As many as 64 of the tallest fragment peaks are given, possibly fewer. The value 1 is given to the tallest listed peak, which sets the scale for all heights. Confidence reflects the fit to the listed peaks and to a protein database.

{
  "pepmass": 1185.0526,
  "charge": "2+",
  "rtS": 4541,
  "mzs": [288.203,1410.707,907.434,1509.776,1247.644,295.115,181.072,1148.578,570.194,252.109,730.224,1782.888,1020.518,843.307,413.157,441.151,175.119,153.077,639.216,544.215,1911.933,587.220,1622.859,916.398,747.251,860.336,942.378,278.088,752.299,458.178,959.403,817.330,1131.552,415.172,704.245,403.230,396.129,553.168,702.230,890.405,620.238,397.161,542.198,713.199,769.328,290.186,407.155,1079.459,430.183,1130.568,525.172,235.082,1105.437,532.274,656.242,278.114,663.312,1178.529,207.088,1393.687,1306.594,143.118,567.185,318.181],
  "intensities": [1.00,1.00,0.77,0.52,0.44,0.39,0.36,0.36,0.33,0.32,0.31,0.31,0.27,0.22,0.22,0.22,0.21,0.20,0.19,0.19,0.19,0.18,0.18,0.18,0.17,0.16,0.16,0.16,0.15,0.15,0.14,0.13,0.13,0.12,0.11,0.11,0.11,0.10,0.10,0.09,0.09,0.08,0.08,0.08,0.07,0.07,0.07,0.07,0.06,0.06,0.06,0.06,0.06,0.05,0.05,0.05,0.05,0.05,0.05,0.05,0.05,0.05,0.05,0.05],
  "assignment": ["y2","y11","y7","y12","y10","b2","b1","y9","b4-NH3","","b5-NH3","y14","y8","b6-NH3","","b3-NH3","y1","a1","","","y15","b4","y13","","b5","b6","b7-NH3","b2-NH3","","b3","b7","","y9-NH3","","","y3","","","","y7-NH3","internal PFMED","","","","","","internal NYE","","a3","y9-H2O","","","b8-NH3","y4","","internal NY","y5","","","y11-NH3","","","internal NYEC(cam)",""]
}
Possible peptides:
  (carb)-HNYEC(cam)LVYVQLPFMEDLR 0.99
PTMs: carbamylation on the N-terminus and carbamidomethylation on C5 | Formula: C106H157N27O31S2 | Monoisotopic mass: 2368.0980 Da | Error: -3.1 ppm | Cleavages seen: 16 of 17 | Protein: X-ray repair cross-complementing protein 5 (XRCC5, P13010) | Species: Homo sapiens | Measured neutral mass: 2368.091 Da | Order not shown by the fragments: P12-F13

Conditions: Origin (species): Homo sapiens. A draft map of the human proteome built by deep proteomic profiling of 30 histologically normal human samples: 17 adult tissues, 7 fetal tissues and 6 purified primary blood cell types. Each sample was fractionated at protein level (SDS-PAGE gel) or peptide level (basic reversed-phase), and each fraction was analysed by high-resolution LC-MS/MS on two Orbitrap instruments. Recorded for this sample: clinical group: histologically normal; time: adult; material: CD4+ T cells; extract: basic reversed-phase peptide fractionation; method: basic reversed-phase fractionation, LTQ Orbitrap Elite; fraction: 01. The proteins were cleaved with trypsin. Fragmented by HCD.